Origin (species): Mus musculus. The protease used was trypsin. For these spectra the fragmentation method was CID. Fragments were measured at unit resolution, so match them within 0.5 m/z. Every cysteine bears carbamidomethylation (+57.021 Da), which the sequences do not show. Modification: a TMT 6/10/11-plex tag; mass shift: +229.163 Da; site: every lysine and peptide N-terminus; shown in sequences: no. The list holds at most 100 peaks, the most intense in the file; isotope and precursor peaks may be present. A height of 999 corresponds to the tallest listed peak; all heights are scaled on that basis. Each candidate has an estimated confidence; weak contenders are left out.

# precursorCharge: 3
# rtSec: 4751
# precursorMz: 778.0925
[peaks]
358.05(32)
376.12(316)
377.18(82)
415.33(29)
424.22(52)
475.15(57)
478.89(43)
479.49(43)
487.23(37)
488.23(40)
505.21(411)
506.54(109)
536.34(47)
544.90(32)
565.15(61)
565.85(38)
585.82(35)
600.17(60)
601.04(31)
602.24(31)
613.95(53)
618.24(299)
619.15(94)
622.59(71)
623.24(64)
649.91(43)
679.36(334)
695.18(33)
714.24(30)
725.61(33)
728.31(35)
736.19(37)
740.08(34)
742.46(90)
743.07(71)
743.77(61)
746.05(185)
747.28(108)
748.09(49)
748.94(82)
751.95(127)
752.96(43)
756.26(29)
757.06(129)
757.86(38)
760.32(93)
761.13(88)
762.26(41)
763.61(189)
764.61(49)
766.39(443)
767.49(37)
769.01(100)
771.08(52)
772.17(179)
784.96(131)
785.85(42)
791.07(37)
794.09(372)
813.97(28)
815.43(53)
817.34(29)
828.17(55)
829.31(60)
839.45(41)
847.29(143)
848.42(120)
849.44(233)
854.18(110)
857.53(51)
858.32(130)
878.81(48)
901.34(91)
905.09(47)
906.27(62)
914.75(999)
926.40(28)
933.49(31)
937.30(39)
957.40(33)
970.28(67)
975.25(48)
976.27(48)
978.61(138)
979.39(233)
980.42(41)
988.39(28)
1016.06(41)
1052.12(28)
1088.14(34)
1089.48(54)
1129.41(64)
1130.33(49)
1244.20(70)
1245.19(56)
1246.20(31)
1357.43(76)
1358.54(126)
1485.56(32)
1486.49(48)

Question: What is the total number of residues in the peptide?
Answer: The peptide has 17 residues.

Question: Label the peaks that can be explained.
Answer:
376.12 y1 +K
505.21 y2 +E
618.24 y3 +L
847.29 y5 +TQ
901.34 b7
1129.41 b9 +DL
565.15 b9^2
679.36 b11^2 +DI
1485.56 b12 +Q
794.09 b13^2 +T
858.32 b14^2 +Q
914.75 b15^2 +L
979.39 b16^2 +E
728.31 y4-H2O
829.31 y5-H2O
957.40 y6-H2O
784.96 b13-H2O^2
760.32 a6
772.17 p-H2O^3
377.18 y1 isotope
619.15 y3 isotope
1130.33 b9 isotope

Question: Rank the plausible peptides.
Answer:
1. GPETSSLDLDIQTQLEK (confidence 99%)

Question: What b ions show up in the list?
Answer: b7, b9, b11, b12, b13, b14, b15 and b16.

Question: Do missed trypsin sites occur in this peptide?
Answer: There are none.

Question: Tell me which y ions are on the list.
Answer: y1, y2, y3 and y5.